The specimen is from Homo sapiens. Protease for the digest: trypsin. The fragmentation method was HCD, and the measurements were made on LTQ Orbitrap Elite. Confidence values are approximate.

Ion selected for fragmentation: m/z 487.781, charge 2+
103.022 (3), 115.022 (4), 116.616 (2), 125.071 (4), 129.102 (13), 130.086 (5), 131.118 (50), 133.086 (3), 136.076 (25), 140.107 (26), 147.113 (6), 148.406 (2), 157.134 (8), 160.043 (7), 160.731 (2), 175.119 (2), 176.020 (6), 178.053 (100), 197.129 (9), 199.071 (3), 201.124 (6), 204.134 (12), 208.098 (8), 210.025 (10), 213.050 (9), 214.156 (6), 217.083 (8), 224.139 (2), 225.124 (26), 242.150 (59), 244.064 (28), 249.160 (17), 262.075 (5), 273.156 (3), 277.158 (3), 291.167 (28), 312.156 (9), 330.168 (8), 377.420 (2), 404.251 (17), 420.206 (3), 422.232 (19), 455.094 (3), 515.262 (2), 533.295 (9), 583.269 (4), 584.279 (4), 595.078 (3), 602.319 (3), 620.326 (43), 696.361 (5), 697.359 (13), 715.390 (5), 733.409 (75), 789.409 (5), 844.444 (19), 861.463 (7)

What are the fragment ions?
129.102: y1-18; 130.086: y1-17; 147.113: y1; 199.071: SE-18 internal; 201.124: IS internal; 204.134: y2; 214.156: a2; 217.083: SE internal; 224.139: b2-18; 225.124: b2-17; 242.150: b2; 273.156: y3-18; 291.167: y3; 312.156: ISE-18 internal; 330.168: ISE internal; 404.251: y4; 422.232: y8-18(2+); 533.295: y5; 602.319: y6-18; 620.326: y6; 733.409: y7; 844.444: y8-17; 861.463: y8

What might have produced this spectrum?
1. LQISELSGK (prob. 99%)

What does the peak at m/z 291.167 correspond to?
Peak at m/z 291.167, assigned y3: the last 3 residues (SGK), charge 1+.

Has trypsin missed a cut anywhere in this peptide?
Zero missed sites.